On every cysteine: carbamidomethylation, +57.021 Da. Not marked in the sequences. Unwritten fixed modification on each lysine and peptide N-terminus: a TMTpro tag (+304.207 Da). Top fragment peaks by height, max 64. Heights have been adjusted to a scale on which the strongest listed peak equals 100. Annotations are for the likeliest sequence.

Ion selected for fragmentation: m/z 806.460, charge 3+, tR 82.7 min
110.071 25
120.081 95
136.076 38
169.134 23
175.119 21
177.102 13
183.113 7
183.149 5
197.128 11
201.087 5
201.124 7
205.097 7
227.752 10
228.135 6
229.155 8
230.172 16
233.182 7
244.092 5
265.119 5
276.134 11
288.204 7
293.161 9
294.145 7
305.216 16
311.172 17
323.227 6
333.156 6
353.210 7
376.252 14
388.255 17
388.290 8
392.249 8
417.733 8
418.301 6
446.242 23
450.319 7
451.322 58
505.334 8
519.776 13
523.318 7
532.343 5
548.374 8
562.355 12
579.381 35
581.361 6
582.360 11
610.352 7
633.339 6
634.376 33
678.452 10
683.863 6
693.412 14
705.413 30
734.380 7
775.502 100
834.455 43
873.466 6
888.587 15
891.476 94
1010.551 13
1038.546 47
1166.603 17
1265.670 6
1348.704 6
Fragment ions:
- 775.502: y4
- 120.081: Imm-F
- 891.476: b6
- 451.322: y1
- 1038.546: b7
- 834.455: b5
- 136.076: Imm-Y
- 579.381: y2
- 634.376: b3
- 705.413: b4
- 169.134: PV-CO internal
- 1166.603: b8
- 388.255: y4²⁺
- 305.216: intact tag
- 888.587: y5
- 1010.551: a7
- 177.102: GF-CO internal
- 562.355: y2-NH3
- 197.128: PV internal
- 276.134: FQ internal
- 678.452: y3
- 505.334: b2
- 392.249: b1
- 183.113: VT-H2O internal
- 201.124: VT internal
- 205.097: GF internal
- 1348.704: b10-H2O
- 333.156: GFQ internal
- 228.135: QV internal
- 1265.670: b9
- 873.466: b6-H2O
- 201.087: EA internal
- 265.119: TY internal
Best candidate: SLEAEGFQVTYLPVQK
Conf.: 99%
Explained intensity: 73%
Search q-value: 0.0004
Protein's organism: Homo sapiens
Residues whose order the peaks leave open: T10-Y11

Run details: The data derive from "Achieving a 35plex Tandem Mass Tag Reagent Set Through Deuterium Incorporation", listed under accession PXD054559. The biological material was derived from Homo sapiens. Sample details: material: cells. Protease: trypsin. Fragmentation = HCD.